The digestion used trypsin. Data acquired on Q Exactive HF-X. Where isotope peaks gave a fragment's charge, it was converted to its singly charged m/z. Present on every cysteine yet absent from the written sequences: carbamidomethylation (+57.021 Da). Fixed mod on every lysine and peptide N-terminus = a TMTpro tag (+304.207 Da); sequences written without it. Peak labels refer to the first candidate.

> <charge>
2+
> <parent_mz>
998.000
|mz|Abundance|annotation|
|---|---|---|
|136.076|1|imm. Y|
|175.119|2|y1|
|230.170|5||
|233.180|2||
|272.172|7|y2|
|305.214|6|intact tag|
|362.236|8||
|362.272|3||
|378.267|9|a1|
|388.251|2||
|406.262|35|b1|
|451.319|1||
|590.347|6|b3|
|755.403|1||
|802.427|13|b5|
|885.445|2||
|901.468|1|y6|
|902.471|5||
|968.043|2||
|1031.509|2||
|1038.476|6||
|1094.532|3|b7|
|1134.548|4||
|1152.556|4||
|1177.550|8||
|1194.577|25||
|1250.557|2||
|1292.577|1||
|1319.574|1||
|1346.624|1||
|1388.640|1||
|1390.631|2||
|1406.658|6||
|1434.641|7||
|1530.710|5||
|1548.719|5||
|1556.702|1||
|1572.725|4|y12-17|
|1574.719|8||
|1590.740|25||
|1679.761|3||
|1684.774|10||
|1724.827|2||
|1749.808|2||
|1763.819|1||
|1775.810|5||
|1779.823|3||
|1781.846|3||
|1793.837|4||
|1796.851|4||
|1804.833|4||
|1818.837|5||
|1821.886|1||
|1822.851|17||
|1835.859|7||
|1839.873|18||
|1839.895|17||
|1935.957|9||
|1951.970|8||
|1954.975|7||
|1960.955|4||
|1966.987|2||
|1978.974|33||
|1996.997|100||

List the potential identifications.
1. TPSPDYEFYYRPR (0.99)

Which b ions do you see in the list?
b1, b3, b5 and b7.

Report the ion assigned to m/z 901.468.
m/z 901.468 is due to y6, that is, the last 6 residues (FYYRPR), charge 1+.